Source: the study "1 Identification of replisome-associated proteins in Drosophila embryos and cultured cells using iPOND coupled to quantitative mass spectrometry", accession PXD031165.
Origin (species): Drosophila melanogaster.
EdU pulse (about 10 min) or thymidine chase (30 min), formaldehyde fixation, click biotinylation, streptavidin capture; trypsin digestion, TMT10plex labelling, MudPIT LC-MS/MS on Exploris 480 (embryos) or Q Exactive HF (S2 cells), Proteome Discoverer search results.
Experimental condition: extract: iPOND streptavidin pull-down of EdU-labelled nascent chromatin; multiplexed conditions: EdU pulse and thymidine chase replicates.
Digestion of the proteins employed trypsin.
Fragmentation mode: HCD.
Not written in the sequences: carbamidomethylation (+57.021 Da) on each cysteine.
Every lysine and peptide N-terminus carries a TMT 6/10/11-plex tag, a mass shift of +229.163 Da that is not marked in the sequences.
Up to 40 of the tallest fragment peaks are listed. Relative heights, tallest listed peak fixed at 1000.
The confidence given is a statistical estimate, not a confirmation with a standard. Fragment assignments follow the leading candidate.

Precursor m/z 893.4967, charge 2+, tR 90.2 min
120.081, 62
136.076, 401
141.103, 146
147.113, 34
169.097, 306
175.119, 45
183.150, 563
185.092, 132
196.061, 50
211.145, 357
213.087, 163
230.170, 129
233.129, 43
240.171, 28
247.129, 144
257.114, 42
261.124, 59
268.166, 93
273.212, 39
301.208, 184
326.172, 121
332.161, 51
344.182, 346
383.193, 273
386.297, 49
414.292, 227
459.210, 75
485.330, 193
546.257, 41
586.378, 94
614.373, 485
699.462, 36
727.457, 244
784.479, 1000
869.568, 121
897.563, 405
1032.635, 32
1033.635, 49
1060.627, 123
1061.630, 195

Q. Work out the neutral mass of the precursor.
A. 1784.979 Da, the result of (m/z minus 1.00728) times 2.

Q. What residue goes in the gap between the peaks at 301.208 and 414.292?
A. For a gap of 113.084, the match is leucine or isoleucine (L/I), with residue mass 113.084.

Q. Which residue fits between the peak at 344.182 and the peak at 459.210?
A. A residue mass of 115.027, that of aspartate (D), matches the observed gap of 115.028.

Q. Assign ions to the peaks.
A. 247.13 is y2 +LD | 344.18 is y3 +P | 459.21 is y4 +D | 301.21 is b1 +A | 414.29 is b2 +I | 485.33 is b3 +A | 614.37 is b4 +E | 727.46 is b5 +L | 784.48 is b6 +G | 897.56 is b7 +I | 1060.63 is b8 +Y | 326.17 is y3-H2O | 273.21 is a1 | 386.30 is a2 | 586.38 is a4 | 699.46 is a5 | 869.57 is a7 | 1032.64 is a8 | 141.10 is internal-PA-CO | 169.10 is internal-PA | 183.15 is internal-PL-CO | 185.09 is internal-DP-CO | 211.15 is internal-PL | 213.09 is internal-DP | 233.13 is internal-YP-CO | 261.12 is internal-YP | 268.17 is internal-PAV | 332.16 is internal-YPA | 383.19 is internal-PAVD | 136.08 is Y immonium | 230.17 is tag ion

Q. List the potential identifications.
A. AIAELGIYPAVDPLD
Certainty: very strong
Other contenders: none

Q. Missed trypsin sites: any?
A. Zero missed sites.

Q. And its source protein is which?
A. ATP synthase subunit beta, mitochondrial (ATPsynbeta, Q05825), residues 365 to 379 (other genes whose proteins hold it: 1).

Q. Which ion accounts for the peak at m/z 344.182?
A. m/z 344.182 = y3; the last 3 residues (PLD), charge 1+.